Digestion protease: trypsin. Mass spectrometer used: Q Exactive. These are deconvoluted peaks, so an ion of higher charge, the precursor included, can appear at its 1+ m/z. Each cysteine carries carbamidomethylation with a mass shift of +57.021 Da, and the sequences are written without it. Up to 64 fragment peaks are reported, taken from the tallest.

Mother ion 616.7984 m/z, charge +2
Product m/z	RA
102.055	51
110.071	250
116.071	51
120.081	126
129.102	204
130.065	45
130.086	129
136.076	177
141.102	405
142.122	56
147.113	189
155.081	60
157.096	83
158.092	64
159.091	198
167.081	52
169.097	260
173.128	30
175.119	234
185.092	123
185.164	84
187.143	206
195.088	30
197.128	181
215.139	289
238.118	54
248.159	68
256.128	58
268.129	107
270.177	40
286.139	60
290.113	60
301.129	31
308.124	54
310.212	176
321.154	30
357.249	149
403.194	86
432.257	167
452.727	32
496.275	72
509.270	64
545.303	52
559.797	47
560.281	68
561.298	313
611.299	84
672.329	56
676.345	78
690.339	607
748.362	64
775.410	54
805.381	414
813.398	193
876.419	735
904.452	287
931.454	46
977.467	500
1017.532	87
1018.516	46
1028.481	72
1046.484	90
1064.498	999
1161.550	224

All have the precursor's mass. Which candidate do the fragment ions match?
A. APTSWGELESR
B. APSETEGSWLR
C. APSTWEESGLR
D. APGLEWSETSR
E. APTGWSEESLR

The answer is APSTWEESGLR, option C.

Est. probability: 0.99
Interpreted peaks:
1064.50	y9+
876.42	y7+
690.34	y6+
977.47	y8+
141.10	a2+
561.30	y5+
169.10	b2+
175.12	y1+
1161.55	y10+
159.09	imm(W)
432.26	y4+
185.09	internal PS
268.13	internal PST-H2O
1046.48	y9-H2O+
157.10	internal PS-CO
158.09	y1-NH3+
286.14	internal PST
256.13	b3+
672.33	y6-H2O+
238.12	b3-H2O+
167.08	internal PS-H2O
102.06	imm(E)